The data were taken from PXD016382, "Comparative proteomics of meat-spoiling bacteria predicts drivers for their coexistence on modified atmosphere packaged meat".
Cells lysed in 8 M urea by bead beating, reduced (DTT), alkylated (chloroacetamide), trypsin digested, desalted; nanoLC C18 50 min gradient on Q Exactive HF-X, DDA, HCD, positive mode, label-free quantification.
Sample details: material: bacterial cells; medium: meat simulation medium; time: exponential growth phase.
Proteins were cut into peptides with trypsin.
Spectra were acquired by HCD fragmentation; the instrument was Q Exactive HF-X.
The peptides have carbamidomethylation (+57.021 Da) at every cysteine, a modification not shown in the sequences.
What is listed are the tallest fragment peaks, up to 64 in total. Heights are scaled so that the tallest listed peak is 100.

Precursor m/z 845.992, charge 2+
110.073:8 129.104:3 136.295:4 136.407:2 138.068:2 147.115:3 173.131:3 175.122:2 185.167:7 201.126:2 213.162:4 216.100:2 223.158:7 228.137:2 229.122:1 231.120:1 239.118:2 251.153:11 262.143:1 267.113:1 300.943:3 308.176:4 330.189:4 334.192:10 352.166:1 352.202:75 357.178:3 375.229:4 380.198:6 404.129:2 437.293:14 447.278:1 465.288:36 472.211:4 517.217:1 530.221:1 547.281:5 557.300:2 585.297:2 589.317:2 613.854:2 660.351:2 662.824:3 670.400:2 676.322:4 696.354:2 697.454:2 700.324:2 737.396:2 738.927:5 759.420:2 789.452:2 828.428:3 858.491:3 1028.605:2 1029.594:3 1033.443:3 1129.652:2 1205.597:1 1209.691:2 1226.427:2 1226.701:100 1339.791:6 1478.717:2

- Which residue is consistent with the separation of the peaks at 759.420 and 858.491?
  A residue mass of 99.068, that of valine (V), matches the observed gap of 99.071.

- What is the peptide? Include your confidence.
  ITHIPTGIVVASQAQR
How sure: 99%

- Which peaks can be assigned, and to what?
  imm(H) (110.07), y1 (175.12), internal IV-CO (185.17), internal IV (213.16), internal SQ (216.10), internal HI-CO (223.16), internal TH (239.12), internal HI (251.15), b3-H2O (334.19), b3 (352.20), a4 (437.29), b4-H2O (447.28), b4 (465.29), y5 (589.32), y12(2+) (613.85), y6 (660.35), y13(2+) (670.40), y14(2+) (738.93), y7 (759.42), y15(2+) (789.45), y8 (858.49), y10 (1028.61), y11 (1129.65), y12 (1226.70), y13 (1339.79)

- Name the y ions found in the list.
  y1, y5, y6, y7, y8, y10, y11, y12, y13, y14 and y15.